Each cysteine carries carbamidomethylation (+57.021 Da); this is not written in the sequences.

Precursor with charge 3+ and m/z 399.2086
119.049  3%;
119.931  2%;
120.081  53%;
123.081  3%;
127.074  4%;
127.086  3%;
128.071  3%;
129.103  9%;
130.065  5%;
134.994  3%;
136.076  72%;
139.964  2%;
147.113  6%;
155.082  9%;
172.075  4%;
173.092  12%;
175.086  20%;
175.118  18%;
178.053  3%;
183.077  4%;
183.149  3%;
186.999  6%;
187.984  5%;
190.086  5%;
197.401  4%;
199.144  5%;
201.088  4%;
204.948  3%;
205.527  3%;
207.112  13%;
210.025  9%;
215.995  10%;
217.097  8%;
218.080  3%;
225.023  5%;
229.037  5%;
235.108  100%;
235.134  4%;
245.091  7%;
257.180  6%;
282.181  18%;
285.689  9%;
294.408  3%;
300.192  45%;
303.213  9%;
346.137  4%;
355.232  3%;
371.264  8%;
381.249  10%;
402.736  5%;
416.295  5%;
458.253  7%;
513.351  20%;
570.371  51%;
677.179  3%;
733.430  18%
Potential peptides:
- DFEAYGPIKR	99%
Modified residues: none | Formula: C55H82N14O16 | Monoisotopic mass: 1194.6033 Da | Explained intensity: 62% | Bond coverage: 7 of 9 | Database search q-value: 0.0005 | From protein: RRM domain-containing protein (LOC100822879, I1I596) | Stretches of unproven order: D1-E3
Fragment matches: 235.108 = a(2), 136.076 = Y immonium, 120.081 = F immonium, 570.371 = y(5), 513.351 = y(4), 175.118 = y(1), 733.430 = y(6), 173.092 = internal EA-CO, 285.689 = y(5)^2+, 303.213 = y(2), 155.082 = internal GP, 458.253 = y(8)-H2O^2+, 245.091 = b(2)-H2O, 257.180 = y(4)^2+, 416.295 = y(3), 402.736 = y(7)^2+, 183.077 = internal EA-H2O, 201.088 = internal EA, 127.086 = internal GP-CO

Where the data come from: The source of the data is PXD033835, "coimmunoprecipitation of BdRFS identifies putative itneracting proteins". organism=Brachypodium distachyon. Sample details: material: leaf; health: healthy; extract: co-immunoprecipitation eluate, in-gel trypsin digest. The enzyme used for digestion was trypsin. Measured on Q Exactive HF. Charge deconvolution was applied to those fragments whose charge was readable.